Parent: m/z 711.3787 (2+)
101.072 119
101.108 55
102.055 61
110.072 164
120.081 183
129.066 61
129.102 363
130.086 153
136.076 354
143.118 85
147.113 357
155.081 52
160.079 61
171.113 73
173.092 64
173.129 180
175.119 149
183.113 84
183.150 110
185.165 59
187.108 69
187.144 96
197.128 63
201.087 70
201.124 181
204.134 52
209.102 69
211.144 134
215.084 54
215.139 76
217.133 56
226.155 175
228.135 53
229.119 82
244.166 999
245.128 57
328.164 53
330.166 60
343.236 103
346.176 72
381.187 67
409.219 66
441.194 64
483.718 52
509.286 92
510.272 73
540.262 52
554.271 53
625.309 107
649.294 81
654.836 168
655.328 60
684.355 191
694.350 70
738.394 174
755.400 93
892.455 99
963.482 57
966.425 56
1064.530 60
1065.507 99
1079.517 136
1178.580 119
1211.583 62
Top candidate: LPFTAHAPEDVPK (99%)
Modified residues: none | Chemical formula: C66H100N16O19 | Calculated mass: 1420.7351 Da | Protein match: NADP-dependent oxidoreductase domain-containing protein (exc-15, Q22352) | Location: 81-93 | Observed mass: 1420.743 Da | Residues the ladder does not order: P8-D10
Assigned peaks:
244.17: y2
129.10: y1-H2O
147.11: y1
684.36: y6
120.08: Imm-F
226.16: y2-H2O
738.39: b7
654.84: y12++
110.07: Imm-H
130.09: y1-NH3
1079.52: b10
211.14: b2
1178.58: b11
183.15: a2
625.31: internal PFTAHA
343.24: y3
892.46: y8
755.40: y7
346.18: internal PFT
209.10: internal AH
381.19: internal TAHA
409.22: b8-H2O++
173.09: internal TA
197.13: internal VP
102.06: Imm-E
1064.53: y10
245.13: internal PF
963.48: y9
217.13: internal PF-CO
101.11: Imm-K
554.27: internal PFTAH
328.16: internal PFT-H2O
540.26: b10++
155.08: internal TA-H2O

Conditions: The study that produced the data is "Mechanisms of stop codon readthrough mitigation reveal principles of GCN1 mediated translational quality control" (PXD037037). Species listed for the study: Caenorhabditis elegans and Homo sapiens. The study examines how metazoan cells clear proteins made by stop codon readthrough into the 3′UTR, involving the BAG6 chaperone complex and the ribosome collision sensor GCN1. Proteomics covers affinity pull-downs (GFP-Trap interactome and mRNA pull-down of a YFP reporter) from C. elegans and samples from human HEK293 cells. The proteins had been digested by trypsin. The instrument was Q Exactive HF, and the fragmentation method was HCD.